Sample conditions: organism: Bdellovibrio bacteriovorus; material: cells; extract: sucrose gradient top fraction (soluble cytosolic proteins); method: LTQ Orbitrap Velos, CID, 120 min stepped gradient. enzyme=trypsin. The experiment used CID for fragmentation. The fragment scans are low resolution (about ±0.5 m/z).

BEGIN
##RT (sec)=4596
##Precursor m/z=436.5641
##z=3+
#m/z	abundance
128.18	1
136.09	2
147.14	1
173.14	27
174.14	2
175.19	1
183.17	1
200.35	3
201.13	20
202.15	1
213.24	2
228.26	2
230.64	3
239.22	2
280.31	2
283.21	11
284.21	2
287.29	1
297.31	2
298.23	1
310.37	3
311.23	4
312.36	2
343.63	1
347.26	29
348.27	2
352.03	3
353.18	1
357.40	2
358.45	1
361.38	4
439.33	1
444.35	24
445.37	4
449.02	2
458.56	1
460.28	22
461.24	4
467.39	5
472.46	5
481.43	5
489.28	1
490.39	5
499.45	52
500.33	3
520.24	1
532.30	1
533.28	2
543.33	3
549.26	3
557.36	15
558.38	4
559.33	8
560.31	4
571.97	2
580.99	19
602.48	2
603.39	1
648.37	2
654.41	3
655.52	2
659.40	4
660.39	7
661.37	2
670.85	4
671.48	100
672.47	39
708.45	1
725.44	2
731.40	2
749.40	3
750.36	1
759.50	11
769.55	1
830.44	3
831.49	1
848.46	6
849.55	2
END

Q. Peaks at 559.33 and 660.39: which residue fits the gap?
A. Gap of 101.06 observed, consistent with residue mass 101.05 for threonine (T).

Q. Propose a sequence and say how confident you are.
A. FYTHVTVLGDR (99%)

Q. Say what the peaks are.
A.
ion	m/z
y4++	230.64
a2+	283.21
b2+	311.23
y3+	347.26
y4+	460.28
y4+ isotope	461.24
b8++	481.43
y9++	499.45
b4+	549.26
y5+	559.33
y10++	580.99
b5+	648.37
y6+	660.39
y6+ isotope	661.37
b6-H2O+	731.40
b6+	749.40
b6+ isotope	750.36
y7+	759.50
b7-H2O+	830.44
b7-H2O+ isotope	831.49
b7+	848.46
b7+ isotope	849.55

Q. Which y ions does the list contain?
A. y3, y4, y5, y6, y7, y9 and y10.

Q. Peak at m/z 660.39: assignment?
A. m/z 660.39 is assigned as y6+, that is, the last 6 residues (TVLGDR), charge 1+.

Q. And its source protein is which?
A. Lipoprotein (B9G79_17985, A0A1Z3NCY2, Bdellovibrio bacteriovorus), residues 80 to 90.

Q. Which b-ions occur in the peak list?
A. b2, b4, b5, b6, b7 and b8.